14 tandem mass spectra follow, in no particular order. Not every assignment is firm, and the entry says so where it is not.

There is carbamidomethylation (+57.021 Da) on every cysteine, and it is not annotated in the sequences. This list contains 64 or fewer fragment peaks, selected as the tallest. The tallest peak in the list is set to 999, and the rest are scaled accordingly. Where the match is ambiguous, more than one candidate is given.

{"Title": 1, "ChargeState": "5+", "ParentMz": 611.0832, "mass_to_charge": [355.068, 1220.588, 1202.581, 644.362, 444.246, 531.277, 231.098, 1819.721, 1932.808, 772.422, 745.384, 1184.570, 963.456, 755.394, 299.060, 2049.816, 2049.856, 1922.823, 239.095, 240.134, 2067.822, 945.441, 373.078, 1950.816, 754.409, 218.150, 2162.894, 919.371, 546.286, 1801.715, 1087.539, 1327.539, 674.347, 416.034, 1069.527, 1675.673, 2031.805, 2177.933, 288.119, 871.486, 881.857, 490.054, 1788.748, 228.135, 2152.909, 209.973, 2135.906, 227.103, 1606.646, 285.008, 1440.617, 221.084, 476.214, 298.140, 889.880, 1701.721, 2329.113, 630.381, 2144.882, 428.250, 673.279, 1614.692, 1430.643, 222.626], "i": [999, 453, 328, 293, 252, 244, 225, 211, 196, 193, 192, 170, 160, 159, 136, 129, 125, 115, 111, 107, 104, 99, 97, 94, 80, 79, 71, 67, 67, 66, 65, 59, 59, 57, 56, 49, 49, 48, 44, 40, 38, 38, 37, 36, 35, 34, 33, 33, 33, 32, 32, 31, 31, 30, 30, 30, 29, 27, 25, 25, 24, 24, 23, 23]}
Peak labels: y2 218.150, y4^2 222.626, b2 231.098, b3 288.119, internal PEA 298.140, internal SIVQ 428.250, y4 444.246, y5 531.277, y6 644.362, y7-18 754.409, y7-17 755.394, y7 772.422, y8 871.486, b22-18 2049.816, b22 2067.822, b23-18 2162.894, y23 2329.113
Peptide call: TEGSSSSSPSSSHESHGHGGTSIVQLSPEAK
P(correct): 90%
Other candidates: -

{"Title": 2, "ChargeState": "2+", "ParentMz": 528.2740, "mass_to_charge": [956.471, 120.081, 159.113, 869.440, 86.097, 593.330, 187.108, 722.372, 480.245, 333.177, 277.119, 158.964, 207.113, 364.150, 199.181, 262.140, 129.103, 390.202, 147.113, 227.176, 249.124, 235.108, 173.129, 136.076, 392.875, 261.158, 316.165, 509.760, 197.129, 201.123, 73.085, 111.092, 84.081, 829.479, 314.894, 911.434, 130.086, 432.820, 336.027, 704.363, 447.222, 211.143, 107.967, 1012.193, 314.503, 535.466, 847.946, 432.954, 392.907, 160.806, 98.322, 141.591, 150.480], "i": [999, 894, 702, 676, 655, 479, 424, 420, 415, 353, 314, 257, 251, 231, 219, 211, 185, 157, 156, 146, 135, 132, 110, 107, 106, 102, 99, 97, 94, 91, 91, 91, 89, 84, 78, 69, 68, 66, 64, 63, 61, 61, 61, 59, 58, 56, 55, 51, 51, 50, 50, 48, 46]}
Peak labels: no assignments
Peptide call: no reliable match

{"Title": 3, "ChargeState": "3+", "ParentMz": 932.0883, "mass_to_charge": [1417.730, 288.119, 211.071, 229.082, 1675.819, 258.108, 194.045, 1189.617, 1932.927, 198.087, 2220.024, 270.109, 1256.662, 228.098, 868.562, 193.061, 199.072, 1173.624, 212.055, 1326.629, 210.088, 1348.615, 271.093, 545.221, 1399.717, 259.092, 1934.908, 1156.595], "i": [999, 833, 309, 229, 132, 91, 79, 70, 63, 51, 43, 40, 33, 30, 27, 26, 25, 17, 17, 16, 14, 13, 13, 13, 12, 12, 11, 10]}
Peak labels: no assignments
Peptide call: unassigned

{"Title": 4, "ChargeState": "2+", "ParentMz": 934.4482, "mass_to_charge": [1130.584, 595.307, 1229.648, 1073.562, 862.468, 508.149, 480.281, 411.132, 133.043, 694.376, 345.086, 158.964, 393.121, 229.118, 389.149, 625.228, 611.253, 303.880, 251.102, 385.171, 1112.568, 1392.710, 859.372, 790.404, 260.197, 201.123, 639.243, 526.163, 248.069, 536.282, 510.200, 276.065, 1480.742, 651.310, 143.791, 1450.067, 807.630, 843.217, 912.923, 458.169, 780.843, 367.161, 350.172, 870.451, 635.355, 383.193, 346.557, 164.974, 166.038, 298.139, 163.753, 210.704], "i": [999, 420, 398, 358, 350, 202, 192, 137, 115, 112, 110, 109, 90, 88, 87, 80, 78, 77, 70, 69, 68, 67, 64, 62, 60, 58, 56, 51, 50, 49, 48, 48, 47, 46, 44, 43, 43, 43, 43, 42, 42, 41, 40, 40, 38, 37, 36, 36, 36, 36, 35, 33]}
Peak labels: no assignments
Peptide call: unknown

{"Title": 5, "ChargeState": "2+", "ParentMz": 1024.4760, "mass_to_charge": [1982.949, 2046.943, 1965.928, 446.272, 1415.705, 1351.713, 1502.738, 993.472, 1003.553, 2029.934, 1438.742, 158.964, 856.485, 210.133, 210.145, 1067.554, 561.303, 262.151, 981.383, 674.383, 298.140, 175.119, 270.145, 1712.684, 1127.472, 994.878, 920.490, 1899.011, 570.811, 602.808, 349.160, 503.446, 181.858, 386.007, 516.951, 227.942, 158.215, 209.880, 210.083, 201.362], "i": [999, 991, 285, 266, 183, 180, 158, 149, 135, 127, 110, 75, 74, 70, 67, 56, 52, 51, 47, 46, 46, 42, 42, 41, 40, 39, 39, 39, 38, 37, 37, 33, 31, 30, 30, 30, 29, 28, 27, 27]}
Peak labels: no assignments
Peptide call: no peptide assigned

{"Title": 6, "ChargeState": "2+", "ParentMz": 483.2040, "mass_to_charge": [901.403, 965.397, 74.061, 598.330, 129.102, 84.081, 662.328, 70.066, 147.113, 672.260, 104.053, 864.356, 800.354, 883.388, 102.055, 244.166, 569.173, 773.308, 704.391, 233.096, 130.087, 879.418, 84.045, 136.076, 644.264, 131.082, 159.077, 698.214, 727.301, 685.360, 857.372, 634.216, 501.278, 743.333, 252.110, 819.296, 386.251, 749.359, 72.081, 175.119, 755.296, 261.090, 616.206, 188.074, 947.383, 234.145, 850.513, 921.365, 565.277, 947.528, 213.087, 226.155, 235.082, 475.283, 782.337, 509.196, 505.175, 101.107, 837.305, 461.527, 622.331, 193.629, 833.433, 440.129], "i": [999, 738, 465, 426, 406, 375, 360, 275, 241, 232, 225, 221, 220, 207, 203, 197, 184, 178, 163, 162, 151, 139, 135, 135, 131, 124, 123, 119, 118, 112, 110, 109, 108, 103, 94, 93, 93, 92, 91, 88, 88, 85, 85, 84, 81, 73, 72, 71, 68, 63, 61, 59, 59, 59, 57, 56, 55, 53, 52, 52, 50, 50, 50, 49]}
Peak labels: no assignments
Peptide call: unassigned

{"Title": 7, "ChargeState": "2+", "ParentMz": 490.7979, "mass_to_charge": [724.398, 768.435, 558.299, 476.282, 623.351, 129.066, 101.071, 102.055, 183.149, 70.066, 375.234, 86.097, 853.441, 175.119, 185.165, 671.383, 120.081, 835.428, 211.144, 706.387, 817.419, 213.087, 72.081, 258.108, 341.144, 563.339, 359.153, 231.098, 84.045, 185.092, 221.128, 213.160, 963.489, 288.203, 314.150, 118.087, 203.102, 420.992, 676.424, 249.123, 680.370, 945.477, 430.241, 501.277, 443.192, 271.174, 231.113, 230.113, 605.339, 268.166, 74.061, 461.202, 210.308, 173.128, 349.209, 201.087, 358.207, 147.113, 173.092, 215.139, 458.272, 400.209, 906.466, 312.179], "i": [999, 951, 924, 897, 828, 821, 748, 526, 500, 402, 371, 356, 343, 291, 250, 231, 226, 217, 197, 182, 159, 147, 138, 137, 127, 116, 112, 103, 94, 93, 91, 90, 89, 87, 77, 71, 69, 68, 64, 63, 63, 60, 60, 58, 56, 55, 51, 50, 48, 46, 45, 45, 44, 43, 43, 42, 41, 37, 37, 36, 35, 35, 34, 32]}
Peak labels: no assignments
Peptide call: unidentified

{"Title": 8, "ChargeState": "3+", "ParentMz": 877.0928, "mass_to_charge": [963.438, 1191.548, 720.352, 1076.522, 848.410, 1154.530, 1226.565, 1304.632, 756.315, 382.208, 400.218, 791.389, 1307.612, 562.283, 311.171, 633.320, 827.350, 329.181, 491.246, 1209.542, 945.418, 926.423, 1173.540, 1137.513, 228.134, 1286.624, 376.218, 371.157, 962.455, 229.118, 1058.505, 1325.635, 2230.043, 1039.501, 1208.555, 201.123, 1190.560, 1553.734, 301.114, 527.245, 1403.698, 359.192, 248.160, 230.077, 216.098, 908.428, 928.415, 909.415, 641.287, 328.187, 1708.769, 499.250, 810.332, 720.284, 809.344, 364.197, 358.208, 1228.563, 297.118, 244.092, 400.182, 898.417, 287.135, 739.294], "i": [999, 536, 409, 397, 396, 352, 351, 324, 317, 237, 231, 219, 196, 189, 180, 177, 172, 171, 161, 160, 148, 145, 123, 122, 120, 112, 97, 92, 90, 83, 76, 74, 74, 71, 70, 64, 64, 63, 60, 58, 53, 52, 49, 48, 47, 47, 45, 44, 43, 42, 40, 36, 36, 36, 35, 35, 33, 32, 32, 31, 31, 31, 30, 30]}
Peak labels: no assignments
Peptide call: no reliable match

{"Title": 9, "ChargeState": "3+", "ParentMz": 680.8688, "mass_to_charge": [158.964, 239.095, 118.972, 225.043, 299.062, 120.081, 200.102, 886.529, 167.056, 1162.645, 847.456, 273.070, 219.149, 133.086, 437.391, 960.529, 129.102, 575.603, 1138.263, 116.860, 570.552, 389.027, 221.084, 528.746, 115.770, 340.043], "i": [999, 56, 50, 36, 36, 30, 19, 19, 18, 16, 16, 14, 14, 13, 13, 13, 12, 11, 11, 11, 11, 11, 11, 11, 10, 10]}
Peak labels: no assignments
Peptide call: unknown

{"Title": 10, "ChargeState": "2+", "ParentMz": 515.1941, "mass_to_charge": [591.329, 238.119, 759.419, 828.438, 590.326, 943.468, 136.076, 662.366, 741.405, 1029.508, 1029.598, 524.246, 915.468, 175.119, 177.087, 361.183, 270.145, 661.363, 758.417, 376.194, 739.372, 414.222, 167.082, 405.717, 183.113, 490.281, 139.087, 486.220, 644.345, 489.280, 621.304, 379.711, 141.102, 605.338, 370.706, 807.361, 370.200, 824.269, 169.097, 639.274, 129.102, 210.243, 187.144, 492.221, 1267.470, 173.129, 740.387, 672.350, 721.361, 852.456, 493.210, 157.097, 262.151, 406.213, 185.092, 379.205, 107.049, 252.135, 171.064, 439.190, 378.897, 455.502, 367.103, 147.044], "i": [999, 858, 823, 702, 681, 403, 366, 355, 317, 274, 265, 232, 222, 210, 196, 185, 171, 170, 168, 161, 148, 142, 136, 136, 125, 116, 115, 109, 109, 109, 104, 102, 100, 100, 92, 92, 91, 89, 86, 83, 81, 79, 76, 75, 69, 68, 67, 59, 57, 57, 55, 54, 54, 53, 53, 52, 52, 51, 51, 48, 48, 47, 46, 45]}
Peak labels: no assignments
Peptide call: none found

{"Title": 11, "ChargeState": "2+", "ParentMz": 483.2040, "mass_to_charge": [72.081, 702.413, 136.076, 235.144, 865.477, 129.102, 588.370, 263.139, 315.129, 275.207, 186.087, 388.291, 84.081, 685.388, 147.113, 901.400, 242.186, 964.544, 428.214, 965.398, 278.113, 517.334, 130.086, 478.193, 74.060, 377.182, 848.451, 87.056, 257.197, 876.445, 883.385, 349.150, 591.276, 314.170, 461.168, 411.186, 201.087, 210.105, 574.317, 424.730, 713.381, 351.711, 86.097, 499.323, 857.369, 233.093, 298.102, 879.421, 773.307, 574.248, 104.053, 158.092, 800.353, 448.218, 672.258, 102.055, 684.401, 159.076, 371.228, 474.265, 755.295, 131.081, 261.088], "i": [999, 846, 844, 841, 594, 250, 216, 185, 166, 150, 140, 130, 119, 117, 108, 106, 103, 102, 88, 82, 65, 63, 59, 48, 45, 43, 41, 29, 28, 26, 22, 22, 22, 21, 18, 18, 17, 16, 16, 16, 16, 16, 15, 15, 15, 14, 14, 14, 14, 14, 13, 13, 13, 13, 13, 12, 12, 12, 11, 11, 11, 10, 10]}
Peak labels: no assignments
Peptide call: unidentified

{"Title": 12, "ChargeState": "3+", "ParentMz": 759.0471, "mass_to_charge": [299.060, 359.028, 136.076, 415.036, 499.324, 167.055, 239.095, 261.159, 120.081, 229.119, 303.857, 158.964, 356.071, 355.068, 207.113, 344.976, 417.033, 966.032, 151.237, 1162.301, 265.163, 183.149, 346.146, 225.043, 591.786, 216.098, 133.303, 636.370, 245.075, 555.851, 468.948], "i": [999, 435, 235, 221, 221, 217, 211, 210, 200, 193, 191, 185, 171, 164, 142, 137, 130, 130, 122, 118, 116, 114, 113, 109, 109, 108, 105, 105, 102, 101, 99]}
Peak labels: no assignments
Peptide call: none found

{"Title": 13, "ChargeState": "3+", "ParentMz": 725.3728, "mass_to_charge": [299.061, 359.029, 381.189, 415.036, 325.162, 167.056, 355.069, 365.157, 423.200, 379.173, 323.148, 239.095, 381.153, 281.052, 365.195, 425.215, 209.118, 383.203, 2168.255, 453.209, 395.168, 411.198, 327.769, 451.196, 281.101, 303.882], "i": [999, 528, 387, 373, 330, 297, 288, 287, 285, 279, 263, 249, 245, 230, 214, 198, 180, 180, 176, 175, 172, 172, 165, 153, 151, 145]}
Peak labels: y5^2 365.157
Peptide call: SGAFAFLLESLVLPEYMMR
P(correct): 30%
Other candidates: none of these - 70%

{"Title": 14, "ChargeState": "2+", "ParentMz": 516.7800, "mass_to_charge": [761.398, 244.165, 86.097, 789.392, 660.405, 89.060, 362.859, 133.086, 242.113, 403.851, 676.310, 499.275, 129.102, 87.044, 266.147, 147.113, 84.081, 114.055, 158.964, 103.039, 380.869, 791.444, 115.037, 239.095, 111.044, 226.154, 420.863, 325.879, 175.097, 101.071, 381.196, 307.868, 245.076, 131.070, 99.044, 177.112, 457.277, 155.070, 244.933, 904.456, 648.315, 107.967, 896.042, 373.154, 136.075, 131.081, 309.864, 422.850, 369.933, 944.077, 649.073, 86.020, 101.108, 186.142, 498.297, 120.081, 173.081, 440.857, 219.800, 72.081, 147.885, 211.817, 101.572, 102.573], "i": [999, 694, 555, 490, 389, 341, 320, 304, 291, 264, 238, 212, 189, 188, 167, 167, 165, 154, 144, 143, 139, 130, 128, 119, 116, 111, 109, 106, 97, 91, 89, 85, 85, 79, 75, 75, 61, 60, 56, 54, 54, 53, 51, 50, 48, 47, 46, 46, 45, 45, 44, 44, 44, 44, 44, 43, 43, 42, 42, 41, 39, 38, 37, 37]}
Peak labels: no assignments
Peptide call: none found

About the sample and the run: The sample was sourced from Nitrososphaera viennensis EN76. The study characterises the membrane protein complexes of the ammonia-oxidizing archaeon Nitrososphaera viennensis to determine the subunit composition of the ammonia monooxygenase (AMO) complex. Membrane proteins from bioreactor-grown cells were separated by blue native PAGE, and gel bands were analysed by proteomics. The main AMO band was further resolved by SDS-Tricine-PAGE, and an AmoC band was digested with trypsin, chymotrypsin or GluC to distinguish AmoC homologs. Digestion enzyme: trypsin. Analysis was carried out on Q Exactive HF. Fragment m/z values are singly charged equivalents where a charge could be assigned, and as recorded otherwise.